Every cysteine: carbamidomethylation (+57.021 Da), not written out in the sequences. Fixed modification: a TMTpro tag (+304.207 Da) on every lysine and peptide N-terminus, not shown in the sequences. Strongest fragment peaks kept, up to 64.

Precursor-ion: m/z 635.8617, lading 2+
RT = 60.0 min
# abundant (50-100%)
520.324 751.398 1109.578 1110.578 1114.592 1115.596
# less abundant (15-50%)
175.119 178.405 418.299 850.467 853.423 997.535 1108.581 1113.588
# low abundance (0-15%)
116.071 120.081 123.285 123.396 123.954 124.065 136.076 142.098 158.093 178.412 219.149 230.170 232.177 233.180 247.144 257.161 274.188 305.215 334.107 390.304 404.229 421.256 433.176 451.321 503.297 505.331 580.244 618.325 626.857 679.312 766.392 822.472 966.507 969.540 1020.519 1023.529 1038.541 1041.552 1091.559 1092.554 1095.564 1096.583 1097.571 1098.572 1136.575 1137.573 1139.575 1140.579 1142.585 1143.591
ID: ISMDVFVR
Assignment confidence: 99%
Modifications: only the fixed ones | Formula: C51[13C]7H96N12[15N]2O15S | Calculated monoisotopic mass: 1269.7076 Da | Explained intensity: 44% | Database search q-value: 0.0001 | Order taken from the database: M3-D4
Peak annotations: y1 at 175.119; y2 at 274.188; y3 at 421.256; y4 at 520.324; y6 at 766.392; y7 at 853.423; b1 at 418.299; b2 at 505.331; b4 at 751.398; b5 at 850.467; b6 at 997.535; y1-NH3 at 158.093; y2-NH3 at 257.161; y3-NH3 at 404.229; y4-NH3 at 503.297; y5-NH3 at 618.325; a1 at 390.304; a5 at 822.472; a6 at 969.540; prec-H2O^2+ at 626.857; int(VF-CO) at 219.149; int(VF) at 247.144; int(SMD) at 334.107; int(SMDV) at 433.176; Imm-F at 120.081; intact tag at 305.215

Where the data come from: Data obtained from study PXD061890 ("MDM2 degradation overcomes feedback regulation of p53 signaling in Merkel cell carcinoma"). In terms of species, the sample is from Homo sapiens. The protein sample was treated with trypsin for digestion. MS2 spectra: HCD, acquired on Orbitrap Fusion Lumos.